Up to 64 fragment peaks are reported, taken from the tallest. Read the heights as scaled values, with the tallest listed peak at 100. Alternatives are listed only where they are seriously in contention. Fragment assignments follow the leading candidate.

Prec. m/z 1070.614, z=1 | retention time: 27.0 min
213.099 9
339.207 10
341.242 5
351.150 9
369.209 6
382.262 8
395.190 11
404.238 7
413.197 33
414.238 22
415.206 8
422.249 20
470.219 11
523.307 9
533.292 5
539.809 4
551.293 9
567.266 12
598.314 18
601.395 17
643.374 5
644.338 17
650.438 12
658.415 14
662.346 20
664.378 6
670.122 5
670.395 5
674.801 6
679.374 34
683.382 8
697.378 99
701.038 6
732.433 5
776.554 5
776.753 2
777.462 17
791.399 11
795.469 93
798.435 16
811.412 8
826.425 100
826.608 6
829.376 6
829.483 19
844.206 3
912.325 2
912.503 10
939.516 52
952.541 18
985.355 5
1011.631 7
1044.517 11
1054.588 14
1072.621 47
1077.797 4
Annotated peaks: y5 601.395 | y6 +G 658.415 | y7 +H 795.469 | b3 +FQH 413.197 | b4 +G 470.219 | b5 +K 598.314 | b6 +V 697.378 | b7 +E 826.425 | b8 +I 939.516 | y7-18 777.462 | b6-18 679.374 | a7 798.435 | internal GKVE 414.238 | internal HGKV 422.249
Leading candidate: FQHGKVEII
Assignment confidence: 0.99
Modified residues: none; Elemental formula: C50H79N13O13; Monoisotopic mass: 1069.5920 Da; Intensity explained: 58%; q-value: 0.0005; Order not fixed by the main ion series: F1-Q2

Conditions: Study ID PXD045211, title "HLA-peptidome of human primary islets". The biological material was derived from Homo sapiens. Recorded for this sample: material: pancreatic islets; clinical group: non-diabetic donor; treatment: none (untreated); extract: HLA class I-bound peptides (W6/32 immunoprecipitation). Peptides analyzed as is, no protease digest. For these measurements the instrument was timsTOF SCP.